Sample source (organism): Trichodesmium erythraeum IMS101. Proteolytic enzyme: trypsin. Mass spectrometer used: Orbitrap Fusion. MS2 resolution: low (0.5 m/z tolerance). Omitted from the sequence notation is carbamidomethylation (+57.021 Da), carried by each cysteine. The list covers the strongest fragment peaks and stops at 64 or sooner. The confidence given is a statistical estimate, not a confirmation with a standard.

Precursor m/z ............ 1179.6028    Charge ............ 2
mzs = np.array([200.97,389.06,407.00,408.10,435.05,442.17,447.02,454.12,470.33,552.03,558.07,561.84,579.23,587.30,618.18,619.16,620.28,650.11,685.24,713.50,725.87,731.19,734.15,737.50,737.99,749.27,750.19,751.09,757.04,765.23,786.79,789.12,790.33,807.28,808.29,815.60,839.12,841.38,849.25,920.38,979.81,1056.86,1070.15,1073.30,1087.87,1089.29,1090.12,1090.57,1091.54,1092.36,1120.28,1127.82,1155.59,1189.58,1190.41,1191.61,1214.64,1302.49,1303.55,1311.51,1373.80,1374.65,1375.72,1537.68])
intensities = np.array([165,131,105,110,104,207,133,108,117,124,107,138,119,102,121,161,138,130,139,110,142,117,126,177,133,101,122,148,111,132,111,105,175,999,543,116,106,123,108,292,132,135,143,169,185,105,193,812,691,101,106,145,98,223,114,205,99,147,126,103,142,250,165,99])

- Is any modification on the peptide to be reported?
  No.

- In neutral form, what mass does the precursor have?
  2357.191 Da. Working: subtract the proton mass 1.00728 from the m/z, then multiply by 2.

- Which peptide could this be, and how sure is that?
  AFTDTNGDYAIVGLLPGTYTLR (very strong, 99%)

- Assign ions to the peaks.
  389.06 -> y3, 552.03 -> y4, 807.28 -> y7, 920.38 -> y8, 1090.57 -> y10, 1189.58 -> y11, 1302.49 -> y12, 1373.80 -> y13, 435.05 -> b4, 650.11 -> b6, 790.33 -> y7-NH3, 200.97 -> b2-H2O, 407.00 -> a4, 808.29 -> y7 13C, 1091.54 -> y10 13C, 1190.41 -> y11 13C, 1303.55 -> y12 13C

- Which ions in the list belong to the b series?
  b4 and b6.

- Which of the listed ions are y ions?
  y3, y4, y7, y8, y10, y11, y12 and y13.

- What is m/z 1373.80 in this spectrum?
  Identity of m/z 1373.80: y13 - the last 13 residues (AIVGLLPGTYTLR), charge 1+.

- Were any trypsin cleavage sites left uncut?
  None were missed.